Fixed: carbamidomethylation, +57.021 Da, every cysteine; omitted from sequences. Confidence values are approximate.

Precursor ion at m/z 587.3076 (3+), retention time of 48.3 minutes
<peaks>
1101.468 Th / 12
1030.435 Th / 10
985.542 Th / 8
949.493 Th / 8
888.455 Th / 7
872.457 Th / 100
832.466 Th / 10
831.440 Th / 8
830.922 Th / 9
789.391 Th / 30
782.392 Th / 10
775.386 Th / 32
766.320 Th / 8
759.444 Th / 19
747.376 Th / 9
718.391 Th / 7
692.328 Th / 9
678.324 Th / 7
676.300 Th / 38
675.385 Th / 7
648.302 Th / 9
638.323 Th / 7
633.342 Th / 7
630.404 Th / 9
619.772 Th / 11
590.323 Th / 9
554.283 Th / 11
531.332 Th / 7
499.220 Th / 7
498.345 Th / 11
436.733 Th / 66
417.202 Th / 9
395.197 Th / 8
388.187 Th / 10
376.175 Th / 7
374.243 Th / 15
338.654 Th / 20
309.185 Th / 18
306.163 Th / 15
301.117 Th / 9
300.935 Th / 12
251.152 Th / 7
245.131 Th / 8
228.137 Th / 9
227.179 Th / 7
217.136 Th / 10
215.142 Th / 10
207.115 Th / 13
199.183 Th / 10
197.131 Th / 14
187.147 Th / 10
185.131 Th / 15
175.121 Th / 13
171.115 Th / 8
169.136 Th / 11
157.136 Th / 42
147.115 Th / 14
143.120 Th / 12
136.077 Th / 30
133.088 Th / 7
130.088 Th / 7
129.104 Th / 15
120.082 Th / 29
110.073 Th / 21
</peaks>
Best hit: VPFMYHIPGQTN[Deamidated]GGIK
Match confidence: 98%
Formula: C81H122N20O22S | Monoisotopic mass: 1758.8763 Da | Precursor error: +14.0 ppm | Explained intensity: 52% | Source protein: LTA synthase family protein (RAK27_01145, A0AAW9K4K4) | Organism: Carnobacterium maltaromaticum | Measured neutral mass: 1758.901 Da | Stretches of unproven order: F3-H6, P8-Q10, T11-N12, G13-I15
Labelled peaks:
<peaks>
1101.468 Th / 12 = ?
1030.435 Th / 10 = ?
985.542 Th / 8 = y10
949.493 Th / 8 = ?
888.455 Th / 7 = b7
872.457 Th / 100 = y9
832.466 Th / 10 = ?
831.440 Th / 8 = ?
830.922 Th / 9 = y15^2
789.391 Th / 30 = ?
782.392 Th / 10 = y14^2
775.386 Th / 32 = ?
766.320 Th / 8 = ?
759.444 Th / 19 = ?
747.376 Th / 9 = ?
718.391 Th / 7 = ?
692.328 Th / 9 = ?
678.324 Th / 7 = ?
676.300 Th / 38 = internal PFMYH
675.385 Th / 7 = ?
648.302 Th / 9 = ?
638.323 Th / 7 = ?
633.342 Th / 7 = ?
630.404 Th / 9 = ?
619.772 Th / 11 = ?
590.323 Th / 9 = y6
554.283 Th / 11 = y15^3
531.332 Th / 7 = ?
499.220 Th / 7 = internal PGQTN[Deamidated]
498.345 Th / 11 = ?
436.733 Th / 66 = y9^2
417.202 Th / 9 = ?
395.197 Th / 8 = ?
388.187 Th / 10 = b6^2
376.175 Th / 7 = internal PFM
374.243 Th / 15 = y4
338.654 Th / 20 = ?
309.185 Th / 18 = ?
306.163 Th / 15 = ?
301.117 Th / 9 = ?
300.935 Th / 12 = ?
251.152 Th / 7 = internal HI
245.131 Th / 8 = internal PF
228.137 Th / 9 = internal GGI
227.179 Th / 7 = ?
217.136 Th / 10 = internal PF-CO
215.142 Th / 10 = ?
207.115 Th / 13 = ?
199.183 Th / 10 = ?
197.131 Th / 14 = b2
187.147 Th / 10 = ?
185.131 Th / 15 = ?
175.121 Th / 13 = ?
171.115 Th / 8 = internal GI
169.136 Th / 11 = a2
157.136 Th / 42 = ?
147.115 Th / 14 = y1
143.120 Th / 12 = internal GI-CO
136.077 Th / 30 = Imm-Y
133.088 Th / 7 = ?
130.088 Th / 7 = y1-NH3
129.104 Th / 15 = y1-H2O
120.082 Th / 29 = Imm-F
110.073 Th / 21 = Imm-H
</peaks>

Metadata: Sample details: material: bacterial cells; medium: meat simulation medium; time: exponential growth phase. Peptides were generated by digestion with trypsin. Precursors were fragmented using HCD; instrument: Q Exactive HF-X.